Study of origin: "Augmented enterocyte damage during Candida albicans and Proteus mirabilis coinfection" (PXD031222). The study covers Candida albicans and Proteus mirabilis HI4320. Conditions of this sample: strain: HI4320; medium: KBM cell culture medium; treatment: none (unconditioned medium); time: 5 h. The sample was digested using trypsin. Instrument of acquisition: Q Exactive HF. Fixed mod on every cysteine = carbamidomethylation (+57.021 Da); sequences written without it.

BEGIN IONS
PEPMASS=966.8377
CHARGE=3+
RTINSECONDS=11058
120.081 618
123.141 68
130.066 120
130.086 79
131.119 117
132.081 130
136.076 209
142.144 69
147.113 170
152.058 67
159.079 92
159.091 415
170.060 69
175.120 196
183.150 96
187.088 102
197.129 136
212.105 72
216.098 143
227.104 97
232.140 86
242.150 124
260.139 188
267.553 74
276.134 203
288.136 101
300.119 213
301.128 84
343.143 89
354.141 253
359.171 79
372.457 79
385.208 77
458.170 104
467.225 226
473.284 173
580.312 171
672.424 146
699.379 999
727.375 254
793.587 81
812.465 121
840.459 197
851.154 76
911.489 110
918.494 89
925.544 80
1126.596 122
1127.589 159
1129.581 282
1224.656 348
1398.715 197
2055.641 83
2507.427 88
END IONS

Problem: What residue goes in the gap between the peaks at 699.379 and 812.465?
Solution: Measured gap 113.086 versus residue mass 113.084: a match to leucine or isoleucine (L/I).

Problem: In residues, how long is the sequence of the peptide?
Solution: Peptide length = 27 residues.

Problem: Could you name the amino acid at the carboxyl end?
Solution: R (arginine).

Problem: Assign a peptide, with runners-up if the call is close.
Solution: TDHILFIASGAFQVSSPSDLIPELQGR [secure]

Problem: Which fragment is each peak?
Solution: 120.081 [imm F]; 175.120 [y1]; 216.098 [internal-ASG]; 227.104 [internal-PE]; 232.140 [y2]; 242.150 [internal-LQ]; 276.134 [internal-FQ]; 300.119 [internal-PSD]; 354.141 [b3]; 467.225 [b4]; 473.284 [y4]; 580.312 [b5]; 699.379 [y6]; 727.375 [b6]; 812.465 [y7]; 840.459 [b7]; 911.489 [b8]; 925.544 [y8]; 1126.596 [b11]; 1127.589 [y10]; 1224.656 [y11]; 1398.715 [y13]

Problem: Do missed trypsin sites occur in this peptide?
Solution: The peptide contains none.